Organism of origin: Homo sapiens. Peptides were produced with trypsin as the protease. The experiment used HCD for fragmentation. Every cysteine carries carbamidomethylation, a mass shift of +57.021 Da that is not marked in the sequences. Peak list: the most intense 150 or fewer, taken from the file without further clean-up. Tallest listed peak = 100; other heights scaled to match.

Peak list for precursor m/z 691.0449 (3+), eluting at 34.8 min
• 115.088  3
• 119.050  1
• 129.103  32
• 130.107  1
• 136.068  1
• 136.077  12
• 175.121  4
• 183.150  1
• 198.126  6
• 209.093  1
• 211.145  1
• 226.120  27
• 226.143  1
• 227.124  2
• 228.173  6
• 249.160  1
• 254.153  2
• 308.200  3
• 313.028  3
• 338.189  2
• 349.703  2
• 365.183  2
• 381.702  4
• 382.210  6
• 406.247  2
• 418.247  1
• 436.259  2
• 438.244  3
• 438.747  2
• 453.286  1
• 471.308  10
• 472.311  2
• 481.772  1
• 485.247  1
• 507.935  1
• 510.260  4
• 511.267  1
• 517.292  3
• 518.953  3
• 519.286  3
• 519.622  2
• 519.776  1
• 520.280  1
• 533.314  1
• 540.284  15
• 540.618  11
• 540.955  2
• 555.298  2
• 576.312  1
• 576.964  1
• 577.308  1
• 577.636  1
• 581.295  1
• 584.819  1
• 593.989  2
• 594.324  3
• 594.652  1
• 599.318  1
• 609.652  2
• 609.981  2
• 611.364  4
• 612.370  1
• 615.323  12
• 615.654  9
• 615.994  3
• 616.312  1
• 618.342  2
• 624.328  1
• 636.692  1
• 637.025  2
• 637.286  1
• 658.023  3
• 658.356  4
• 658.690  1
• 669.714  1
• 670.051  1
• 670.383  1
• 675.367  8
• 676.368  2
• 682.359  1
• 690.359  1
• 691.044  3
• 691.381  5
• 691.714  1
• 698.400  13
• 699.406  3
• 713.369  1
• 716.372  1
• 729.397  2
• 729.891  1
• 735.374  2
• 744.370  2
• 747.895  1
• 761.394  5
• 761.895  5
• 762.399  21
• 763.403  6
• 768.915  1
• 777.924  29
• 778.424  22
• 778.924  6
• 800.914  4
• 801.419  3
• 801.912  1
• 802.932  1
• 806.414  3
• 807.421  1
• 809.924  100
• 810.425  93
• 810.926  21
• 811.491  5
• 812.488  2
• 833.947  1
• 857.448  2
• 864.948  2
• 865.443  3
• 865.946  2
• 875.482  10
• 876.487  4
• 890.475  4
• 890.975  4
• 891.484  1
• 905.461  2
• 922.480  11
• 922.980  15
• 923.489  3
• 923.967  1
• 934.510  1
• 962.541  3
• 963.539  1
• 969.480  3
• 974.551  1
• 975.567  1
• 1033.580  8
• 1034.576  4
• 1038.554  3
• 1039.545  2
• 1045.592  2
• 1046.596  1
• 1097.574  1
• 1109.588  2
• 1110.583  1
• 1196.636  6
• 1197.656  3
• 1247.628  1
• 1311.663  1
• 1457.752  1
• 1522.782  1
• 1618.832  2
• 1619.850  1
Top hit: VKPQPPLSDAYLSGM[Oxidation]PAKR, probability 0.99
PTMs: oxidation on M15 | Mass error: +9.5 ppm | Matched intensity: 81% | Source protein: Large proline-rich protein BAG6 (BAG6, P46379) | Protein positions: 1032-1050 | Organism: Homo sapiens | Order not fixed by the main ion series: P3-Q4, P6-L7, S8-D9, P16-K18
Ions assigned: imm(Y) = 136.077, y1 = 175.121, internal PQ-CO = 198.126, b2-NH3 = 211.145, internal PQ = 226.120, internal PQ 13C = 227.124, b2 = 228.173, b3-NH3 = 308.200, y6 2+ = 338.189, y7-CH4SO 2+ = 349.703, y7 2+ = 381.702, y8-CH4SO 2+ = 406.247, b4-NH3 = 436.259, y8 2+ = 438.244, y8 2+ 13C = 438.747, b4 = 453.286, y4 = 471.308, y4 13C = 472.311, b9 2+ = 481.772, internal PPLSD = 510.260, internal PPLSD 13C = 511.267, b10 2+ = 517.292, y9 2+ = 519.776, y9 2+ 13C = 520.280, b5-NH3 = 533.314, y10 2+ = 555.298, internal PPLSDA = 581.295, y6-CH4SO = 611.364, y6-CH4SO 13C = 612.370, y17 3+ = 615.323, y17 3+ 13C = 615.654, y17 3+ 13C2 = 615.994, y5 = 618.342, y18 3+ = 658.023, y18 3+ 13C = 658.356, y18 3+ 13C2 = 658.690, precursor-CH4SO 3+ = 669.714, precursor-CH4SO 3+ 13C = 670.051, precursor-CH4SO 3+ 13C2 = 670.383, y6 = 675.367, y6 13C = 676.368, precursor 3+ = 691.044, precursor 3+ 13C = 691.381, precursor 3+ 13C2 = 691.714, y7-CH4SO = 698.400, y7-CH4SO 13C = 699.406, y14-CH4SO 2+ = 729.397, y14 2+ = 761.394, y14 2+ 13C = 761.895, y7 = 762.399, y7 13C = 763.403, y15-CH4SO 2+ = 777.924, y15-CH4SO 2+ 13C = 778.424, y15-CH4SO 2+ 13C2 = 778.924, b15 2+ = 800.914, b15 2+ 13C = 801.419, y15 2+ = 809.924, y15 2+ 13C = 810.425, y15 2+ 13C2 = 810.926, y8-CH4SO = 811.491, y8-CH4SO 13C = 812.488, y16-H2O 2+ = 864.948, y16-NH3 2+ = 865.443, y16-NH3 2+ 13C = 865.946, y8 = 875.482, y8 13C = 876.487, y17-CH4SO 2+ = 890.475, y17-CH4SO 2+ 13C = 890.975, y17-CH4SO 2+ 13C2 = 891.484, y17 2+ = 922.480, y17 2+ 13C = 922.980, y17 2+ 13C2 = 923.489, b9 = 962.541, b9 13C = 963.539, y9-CH4SO = 974.551, b10 = 1033.580, b10 13C = 1034.576, y9 = 1038.554, y10-CH4SO = 1045.592, y10-CH4SO 13C = 1046.596, y10 = 1109.588, y10 13C = 1110.583, b11 = 1196.636, y12 = 1311.663, y15 = 1618.832